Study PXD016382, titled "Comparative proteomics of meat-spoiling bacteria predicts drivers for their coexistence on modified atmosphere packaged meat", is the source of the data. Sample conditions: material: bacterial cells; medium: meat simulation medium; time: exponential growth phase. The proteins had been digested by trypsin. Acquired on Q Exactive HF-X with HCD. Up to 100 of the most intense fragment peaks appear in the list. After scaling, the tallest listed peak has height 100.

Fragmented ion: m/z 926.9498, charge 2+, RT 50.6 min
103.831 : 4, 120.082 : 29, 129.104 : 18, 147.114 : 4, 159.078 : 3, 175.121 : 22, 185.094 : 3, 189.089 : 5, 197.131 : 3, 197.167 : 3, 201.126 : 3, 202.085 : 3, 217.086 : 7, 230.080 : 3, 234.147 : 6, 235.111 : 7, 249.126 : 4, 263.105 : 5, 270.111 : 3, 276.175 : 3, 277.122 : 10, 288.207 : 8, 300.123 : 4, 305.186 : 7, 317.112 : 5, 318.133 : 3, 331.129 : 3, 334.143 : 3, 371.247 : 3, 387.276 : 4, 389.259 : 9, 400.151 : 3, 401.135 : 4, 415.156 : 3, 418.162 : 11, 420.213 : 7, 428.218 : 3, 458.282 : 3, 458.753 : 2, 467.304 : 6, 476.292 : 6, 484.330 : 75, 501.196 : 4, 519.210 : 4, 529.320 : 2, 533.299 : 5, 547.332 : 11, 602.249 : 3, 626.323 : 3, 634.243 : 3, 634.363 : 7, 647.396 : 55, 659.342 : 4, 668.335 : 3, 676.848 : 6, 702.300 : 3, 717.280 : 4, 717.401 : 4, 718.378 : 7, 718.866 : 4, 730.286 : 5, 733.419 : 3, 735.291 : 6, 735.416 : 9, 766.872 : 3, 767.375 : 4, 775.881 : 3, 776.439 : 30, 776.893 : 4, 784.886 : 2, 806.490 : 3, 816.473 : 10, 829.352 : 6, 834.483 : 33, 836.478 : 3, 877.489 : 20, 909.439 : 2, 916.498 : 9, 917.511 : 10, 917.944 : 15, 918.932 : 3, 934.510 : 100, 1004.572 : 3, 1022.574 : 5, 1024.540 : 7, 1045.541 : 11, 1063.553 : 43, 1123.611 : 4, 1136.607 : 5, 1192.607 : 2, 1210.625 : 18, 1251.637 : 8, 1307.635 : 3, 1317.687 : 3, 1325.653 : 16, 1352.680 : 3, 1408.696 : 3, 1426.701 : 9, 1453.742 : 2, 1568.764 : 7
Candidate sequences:
  EGDSFGHVYQTVIDASK, 0.90
Modified residues: none | Monoisotopic mass: 1851.8639 Da | Explained intensity: 14% | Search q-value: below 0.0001 | Taxon: Leuconostoc gasicomitatum | Measured neutral mass: 1851.885 Da | Residues whose order the peaks leave open: E1-F5, G6-H7, Y9-Q10, T11-V12
Peaks accounted for:
- F immonium, 120.08
- y(1)-H2O, 129.10
- y(1), 147.11
- a(2), 159.08
- y(2), 234.15
- y(3), 305.19
- y(4), 420.21
- y(5), 533.30
- b(7), 730.29
- y(7), 733.42
- b(8), 829.35
- parent-H2O++, 917.94
- y(9), 1024.54
- y(10), 1123.61
- y(12), 1317.69
Further peaks fit a co-eluting peptide: KFLSASTVTSNDTTDFEGTEYPVIR (3+, m/z 926.79): y(1) 175.12, b(2) 276.18, y(2) 288.21, y(3) 387.28, b(3) 389.26, b(4) 476.29, y(4) 484.33, b(5) 547.33, b(6) 634.36, y(5) 647.40, b(7) 735.42, y(6) 776.44, b(8) 834.48, y(7) 877.49, y(8) 934.51, y(9) 1063.55, b(11) 1136.61, y(10) 1210.63, b(12) 1251.64, y(11) 1325.65, b(13) 1352.68, y(12) 1426.70, b(15) 1568.76